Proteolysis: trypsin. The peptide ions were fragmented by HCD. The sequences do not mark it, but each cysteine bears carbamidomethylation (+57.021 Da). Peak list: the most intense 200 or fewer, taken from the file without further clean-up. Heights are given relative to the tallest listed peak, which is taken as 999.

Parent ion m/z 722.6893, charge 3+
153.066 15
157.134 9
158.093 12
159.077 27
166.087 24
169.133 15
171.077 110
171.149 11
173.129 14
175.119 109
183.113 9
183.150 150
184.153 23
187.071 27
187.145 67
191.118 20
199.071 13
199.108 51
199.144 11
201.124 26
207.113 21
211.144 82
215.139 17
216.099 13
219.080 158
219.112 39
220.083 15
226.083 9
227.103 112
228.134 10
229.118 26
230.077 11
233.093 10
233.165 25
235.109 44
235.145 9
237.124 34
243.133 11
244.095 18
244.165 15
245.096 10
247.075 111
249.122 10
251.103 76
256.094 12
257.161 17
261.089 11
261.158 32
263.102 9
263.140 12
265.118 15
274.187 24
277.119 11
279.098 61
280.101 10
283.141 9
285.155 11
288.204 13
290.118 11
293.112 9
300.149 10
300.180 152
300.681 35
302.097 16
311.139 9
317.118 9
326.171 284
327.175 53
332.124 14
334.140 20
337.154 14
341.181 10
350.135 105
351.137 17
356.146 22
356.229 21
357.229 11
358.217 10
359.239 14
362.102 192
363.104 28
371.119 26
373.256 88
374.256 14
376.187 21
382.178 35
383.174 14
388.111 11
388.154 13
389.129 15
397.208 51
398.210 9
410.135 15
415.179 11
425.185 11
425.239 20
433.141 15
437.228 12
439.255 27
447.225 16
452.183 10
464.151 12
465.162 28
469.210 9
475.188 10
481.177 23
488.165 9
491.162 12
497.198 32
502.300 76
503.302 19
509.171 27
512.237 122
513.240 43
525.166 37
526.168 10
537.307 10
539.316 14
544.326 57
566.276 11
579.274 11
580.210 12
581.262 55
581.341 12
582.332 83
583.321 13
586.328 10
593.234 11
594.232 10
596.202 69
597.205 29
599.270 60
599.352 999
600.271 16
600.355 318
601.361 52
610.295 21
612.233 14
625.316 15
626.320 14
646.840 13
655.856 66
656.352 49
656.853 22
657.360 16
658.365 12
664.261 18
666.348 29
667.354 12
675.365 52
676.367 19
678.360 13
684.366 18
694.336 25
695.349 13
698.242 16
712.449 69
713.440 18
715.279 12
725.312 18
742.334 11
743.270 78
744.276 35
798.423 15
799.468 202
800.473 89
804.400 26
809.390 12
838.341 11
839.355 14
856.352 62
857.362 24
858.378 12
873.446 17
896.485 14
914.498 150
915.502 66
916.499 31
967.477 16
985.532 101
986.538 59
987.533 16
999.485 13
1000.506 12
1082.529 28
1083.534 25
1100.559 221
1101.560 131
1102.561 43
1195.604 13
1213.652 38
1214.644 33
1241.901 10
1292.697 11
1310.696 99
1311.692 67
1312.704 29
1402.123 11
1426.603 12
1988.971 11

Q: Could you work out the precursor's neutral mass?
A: 2165.046 Da. Working: subtract the proton mass 1.00728 from the m/z, then multiply by 3.

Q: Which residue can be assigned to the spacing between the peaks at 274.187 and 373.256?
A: The gap comes to 99.069. The residue that fits is valine (V), residue mass 99.068.

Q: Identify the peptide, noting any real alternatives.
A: DMDYAFLPIDADSIPEVVR (confident)

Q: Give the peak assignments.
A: 158.093 = y1-NH3, 159.077 = internal DA-CO, 171.149 = internal VV-CO, 173.129 = internal SI-CO, 175.119 = y1, 183.113 = internal SI-H2O, 183.150 = internal LP-CO, 184.153 = internal LP-CO M+1, 187.071 = internal DA, 191.118 = internal AF-CO, 199.108 = internal PE-CO, 199.144 = internal VV, 201.124 = internal SI, 207.113 = internal YA-CO, 211.144 = internal LP, 219.080 = a2, 219.112 = internal AF, 220.083 = a2 M+1, 227.103 = internal PE, 229.118 = internal ID, 233.165 = internal FL-CO, 235.109 = internal YA, 247.075 = b2, 251.103 = internal DY-CO, 257.161 = y2-NH3, 261.158 = internal FL, 274.187 = y2, 279.098 = internal DY, 280.101 = internal DY M+1, 300.180 = y5 2+, 300.681 = y5 2+ M+1, 302.097 = internal DAD, 326.171 = internal PID, 327.175 = internal PID M+1, 350.135 = internal DYA, 351.137 = internal DYA M+1, 356.229 = y3-NH3, 357.229 = y3-NH3 M+1, 362.102 = b3, 363.104 = b3 M+1, 373.256 = y3, 374.256 = y3 M+1, 382.178 = internal YAF, 389.129 = internal DADS, 397.208 = internal PIDA, 398.210 = internal PIDA M+1, 425.239 = internal PEVV, 439.255 = internal LPID, 481.177 = internal MDYA, 502.300 = y4, 503.302 = y4 M+1, 512.237 = internal PIDAD, 513.240 = internal PIDAD M+1, 525.166 = b4, 526.168 = b4 M+1, 581.341 = y5-H2O, 596.202 = b5, 597.205 = b5 M+1, 599.270 = internal PIDADS, 599.352 = y5, 600.271 = internal PIDADS M+1, 600.355 = y5 M+1, 601.361 = y5 M+2, 646.840 = y12-H2O 2+, 655.856 = y12 2+, 656.352 = y12 2+ M+1, 656.853 = y12 2+ M+2, 657.360 = y12 2+ M+3, 715.279 = a6, 743.270 = b6, 744.276 = b6 M+1, 799.468 = y7, 800.473 = y7 M+1, 838.341 = b7-H2O, 856.352 = b7, 857.362 = b7 M+1, 896.485 = y8-H2O, 914.498 = y8, 915.502 = y8 M+1, 916.499 = y8 M+2, 985.532 = y9, 986.538 = y9 M+1, 987.533 = y9 M+2, 1100.559 = y10, 1101.560 = y10 M+1, 1102.561 = y10 M+2, 1213.652 = y11, 1292.697 = y12-H2O, 1310.696 = y12, 1311.692 = y12 M+1, 1312.704 = y12 M+2

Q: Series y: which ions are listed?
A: y1, y2, y3, y4, y5, y7, y8, y9, y10, y11 and y12.

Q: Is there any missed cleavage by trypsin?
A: Zero missed sites.

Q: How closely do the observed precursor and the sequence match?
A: m/z calculated: 722.6856. Resulting error: +5.1 ppm.

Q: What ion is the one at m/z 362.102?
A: The peak at m/z 362.102 is assigned to b3, which represents the first 3 residues (DMD), charge 1+.